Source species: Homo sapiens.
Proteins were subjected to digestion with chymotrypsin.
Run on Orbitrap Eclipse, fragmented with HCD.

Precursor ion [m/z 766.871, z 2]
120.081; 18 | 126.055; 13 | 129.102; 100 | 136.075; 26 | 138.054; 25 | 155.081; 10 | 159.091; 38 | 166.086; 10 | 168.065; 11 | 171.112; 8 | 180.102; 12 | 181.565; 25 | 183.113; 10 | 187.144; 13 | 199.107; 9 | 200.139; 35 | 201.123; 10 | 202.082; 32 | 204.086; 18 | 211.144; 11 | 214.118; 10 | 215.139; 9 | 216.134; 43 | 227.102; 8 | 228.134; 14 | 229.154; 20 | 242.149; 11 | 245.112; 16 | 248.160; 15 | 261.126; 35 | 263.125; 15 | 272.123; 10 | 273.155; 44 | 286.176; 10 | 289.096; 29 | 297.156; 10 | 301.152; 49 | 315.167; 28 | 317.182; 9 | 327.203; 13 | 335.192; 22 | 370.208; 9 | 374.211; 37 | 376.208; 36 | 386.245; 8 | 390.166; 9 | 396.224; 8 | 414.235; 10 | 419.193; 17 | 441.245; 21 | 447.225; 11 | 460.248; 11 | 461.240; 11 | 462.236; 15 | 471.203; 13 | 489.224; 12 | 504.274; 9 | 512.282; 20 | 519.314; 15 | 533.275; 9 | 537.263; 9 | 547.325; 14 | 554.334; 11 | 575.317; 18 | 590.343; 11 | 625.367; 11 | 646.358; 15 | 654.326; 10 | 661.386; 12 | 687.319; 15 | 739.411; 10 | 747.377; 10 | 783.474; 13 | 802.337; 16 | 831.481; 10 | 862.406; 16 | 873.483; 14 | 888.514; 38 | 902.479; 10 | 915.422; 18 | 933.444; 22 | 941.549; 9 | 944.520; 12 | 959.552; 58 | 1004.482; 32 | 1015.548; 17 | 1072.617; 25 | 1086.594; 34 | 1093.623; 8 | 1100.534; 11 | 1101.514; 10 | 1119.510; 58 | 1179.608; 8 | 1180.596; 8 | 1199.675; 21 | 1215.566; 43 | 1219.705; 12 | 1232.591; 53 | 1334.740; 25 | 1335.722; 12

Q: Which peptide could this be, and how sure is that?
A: SGGVLDAADRSADWL
Posterior probability: 99%

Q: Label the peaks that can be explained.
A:
y(6) 747.377
y(7) 862.406
y(8) 933.444
y(9) 1004.482
y(10) 1119.510
y(11) 1232.591
b(3) 202.082
b(4) 301.152
b(5) 414.235
b(12) 1100.534
b(13) 1215.566
b(5)-H2O 396.224
a(4) 273.155
int(GGV) 214.118
int(GGVL) 327.203
W immonium 159.091

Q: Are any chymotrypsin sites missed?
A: 2 skipped, after L5 and W14.